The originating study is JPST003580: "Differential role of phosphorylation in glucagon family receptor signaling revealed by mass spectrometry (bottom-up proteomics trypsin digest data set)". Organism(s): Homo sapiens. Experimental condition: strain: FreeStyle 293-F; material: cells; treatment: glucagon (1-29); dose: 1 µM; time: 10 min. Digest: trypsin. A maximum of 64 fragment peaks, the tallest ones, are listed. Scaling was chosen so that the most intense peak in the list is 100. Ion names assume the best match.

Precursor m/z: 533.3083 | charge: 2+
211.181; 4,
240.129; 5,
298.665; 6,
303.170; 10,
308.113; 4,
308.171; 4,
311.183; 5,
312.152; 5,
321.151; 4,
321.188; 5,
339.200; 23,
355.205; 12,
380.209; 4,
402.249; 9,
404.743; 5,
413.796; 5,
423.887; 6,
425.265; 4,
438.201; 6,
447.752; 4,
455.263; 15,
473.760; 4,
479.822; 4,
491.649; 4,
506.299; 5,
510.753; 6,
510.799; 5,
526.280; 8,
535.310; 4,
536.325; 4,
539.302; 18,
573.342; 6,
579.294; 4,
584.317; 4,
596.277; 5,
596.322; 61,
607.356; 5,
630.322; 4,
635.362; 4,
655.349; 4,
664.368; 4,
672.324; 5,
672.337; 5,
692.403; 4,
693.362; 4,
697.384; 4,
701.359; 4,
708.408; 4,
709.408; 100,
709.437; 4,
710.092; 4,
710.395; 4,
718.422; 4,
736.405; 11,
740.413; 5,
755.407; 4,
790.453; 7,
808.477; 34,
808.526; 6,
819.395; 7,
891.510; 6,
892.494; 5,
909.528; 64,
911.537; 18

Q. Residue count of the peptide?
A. 9 residues.

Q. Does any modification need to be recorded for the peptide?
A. Yes, the peptide has carbamidomethylation on the N-terminus.

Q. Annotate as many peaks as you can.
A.
mz,ion
402.25,y3 +VQR
539.30,y4 +H
596.32,y5 +G
298.67,y5++
709.41,y6 +L
355.21,y6++
808.48,y7 +V
404.74,y7++
909.53,y8 +T
455.26,y8++
664.37,b6
891.51,b8 +VQ
579.29,y5-NH3
892.49,y8-NH3
339.20,b3-H2O
308.17,int(LGH)

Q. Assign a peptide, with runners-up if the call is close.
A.
* [Carbamidomethyl]-VTVLGHVQR (prob. 0.85)

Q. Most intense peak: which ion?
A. The peak at m/z 709.408 belongs to y6, i.e. the last 6 residues (LGHVQR), charge 1+.